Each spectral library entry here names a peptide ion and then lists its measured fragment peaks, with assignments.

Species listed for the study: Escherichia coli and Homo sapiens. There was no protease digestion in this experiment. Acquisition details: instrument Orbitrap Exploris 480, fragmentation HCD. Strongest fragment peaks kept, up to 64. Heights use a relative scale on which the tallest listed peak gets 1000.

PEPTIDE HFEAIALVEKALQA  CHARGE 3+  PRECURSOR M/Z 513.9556
110.07 / 370 [immonium H]
120.08 / 185 [immonium F]
129.10 / 354
134.99 / 52
136.08 / 94
140.14 / 713
157.13 / 129 [int. AI-CO]
185.13 / 108 [int. AI]
185.16 / 115 [int. LV-CO]
200.10 / 126 [y(2)-H2O]
201.09 / 150 [y(2)-NH3]
201.12 / 77 [int. VE-CO]
213.16 / 48 [int. LV]
218.11 / 65 [y(2)]
229.12 / 54 [int. VE]
240.13 / 133
253.09 / 62
257.14 / 99 [a(2)]
285.13 / 263 [b(2)]
329.18 / 93 [int. EKA]
349.12 / 49
367.14 / 73
396.17 / 85 [b(3)-H2O]
410.24 / 47
414.18 / 129 [b(3)]
424.26 / 80
428.25 / 115 [int. VEKA]
442.27 / 87 [int. EKAL]
485.21 / 562 [b(4)]
486.21 / 229
530.33 / 105 [y(5)]
541.34 / 162
556.25 / 60
563.51 / 50
570.31 / 187
596.33 / 66 [b(11)-H2O^2]
598.30 / 569 [b(5)]
600.88 / 130
605.33 / 136 [b(11)^2]
612.37 / 47
624.33 / 47
638.26 / 66
638.59 / 104
641.35 / 152
642.35 / 162 [y(6)-NH3]
654.43 / 48
659.37 / 314 [y(6)]
669.33 / 1000 [b(6)]
671.33 / 47
741.41 / 100 [y(7)-NH3]
754.42 / 68 [a(7)]
758.44 / 222 [y(7)]
775.19 / 102
782.42 / 407 [b(7)]
831.25 / 157
831.75 / 195
871.52 / 59 [y(8)]
881.49 / 110 [b(8)]
887.32 / 126
901.33 / 58
913.50 / 137
1010.54 / 105 [b(9)]
1522.36 / 48
1523.36 / 57
Match confidence: very strong